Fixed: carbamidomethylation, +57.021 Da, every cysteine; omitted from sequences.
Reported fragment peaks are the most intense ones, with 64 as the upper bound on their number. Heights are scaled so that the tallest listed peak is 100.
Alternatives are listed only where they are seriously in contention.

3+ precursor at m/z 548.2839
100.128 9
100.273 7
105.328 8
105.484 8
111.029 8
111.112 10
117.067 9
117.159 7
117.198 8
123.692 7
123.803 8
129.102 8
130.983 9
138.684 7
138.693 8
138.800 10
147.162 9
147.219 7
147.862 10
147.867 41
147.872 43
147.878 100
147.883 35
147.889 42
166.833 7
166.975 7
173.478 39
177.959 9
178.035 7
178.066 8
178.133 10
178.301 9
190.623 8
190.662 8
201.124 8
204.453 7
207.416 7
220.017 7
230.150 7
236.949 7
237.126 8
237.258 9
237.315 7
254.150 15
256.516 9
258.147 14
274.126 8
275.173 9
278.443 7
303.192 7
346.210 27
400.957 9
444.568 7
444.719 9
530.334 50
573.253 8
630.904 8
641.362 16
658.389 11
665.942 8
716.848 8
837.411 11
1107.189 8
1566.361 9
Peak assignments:
530.334  y5
346.210  y3
641.362  y6-NH3
254.150  b3-H2O
258.147  y2-NH3
658.389  y6
275.173  y2
129.102  y1-H2O
230.150  y4++
Potential peptides:
1. GTLGGQEGGDLQAIAQK - 0.90
Calculated monoisotopic mass: 1641.8322 Da; Precursor mass error: -1.4 ppm; Share of listed intensity explained: 18%; Cleavages seen: 5 of 16; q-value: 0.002; Protein: Methyl-accepting chemotaxis protein (DVU_1962, Q72AN0); Position in protein: 91-107; Organism: Nitratidesulfovibrio vulgaris; Stretches of unproven order: G1-L11, Q16-K17

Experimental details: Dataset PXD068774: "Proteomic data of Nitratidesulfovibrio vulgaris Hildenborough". Taxon: Nitratidesulfovibrio vulgaris str. Hildenborough. The study examines how the sulfonamide antibiotic sulfamethoxazole (SMX) affects the physiology and proteome of the sulfate-reducing bacterium Nitratidesulfovibrio vulgaris Hildenborough, which transforms SMX anaerobically. Triplicate cultures grown on hydrogen plus acetate with sulfate, with or without 100 µM SMX, and SMX cultures grown with lactate and sulfate were harvested in stationary phase for label-free shotgun proteomics. Sample details: strain: Hildenborough DSM 644; material: whole cell pellet; treatment: no sulfamethoxazole; dose: 0 µM; medium: hydrogen, acetate, sulfate; time: day 31, late stationary phase; extract: tryptic digest of crude extract. The proteins were cleaved with trypsin. Instrument and fragmentation method: Orbitrap Fusion, HCD.